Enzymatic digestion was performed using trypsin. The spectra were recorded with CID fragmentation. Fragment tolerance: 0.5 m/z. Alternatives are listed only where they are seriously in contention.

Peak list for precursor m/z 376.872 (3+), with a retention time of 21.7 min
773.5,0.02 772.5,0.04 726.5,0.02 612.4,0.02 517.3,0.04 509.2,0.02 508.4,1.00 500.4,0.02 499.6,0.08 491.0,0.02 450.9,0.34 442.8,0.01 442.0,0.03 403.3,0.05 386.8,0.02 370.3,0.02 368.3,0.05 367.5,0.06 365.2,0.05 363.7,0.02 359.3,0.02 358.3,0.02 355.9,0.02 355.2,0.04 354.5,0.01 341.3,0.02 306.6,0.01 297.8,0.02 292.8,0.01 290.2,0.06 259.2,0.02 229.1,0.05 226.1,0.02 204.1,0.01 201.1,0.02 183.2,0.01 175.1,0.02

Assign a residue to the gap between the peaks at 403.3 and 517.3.
Difference 114.0, in line with asparagine (N) (residue mass 114.0).

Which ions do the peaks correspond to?
y2 +DR 290.2, y3 +I 403.3, y4 +N 517.3, y7 +PSA 772.5, y7 2+ 386.8, y8 2+ +K 450.9, y9 2+ +D 508.4, b2 +ID 229.1, b7 726.5, b7 2+ 363.7, b6-H2O 2+ 297.8, y7 isotope 773.5

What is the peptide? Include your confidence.
IDKPSANIDR (high)

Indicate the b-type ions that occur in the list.
b2 and b7.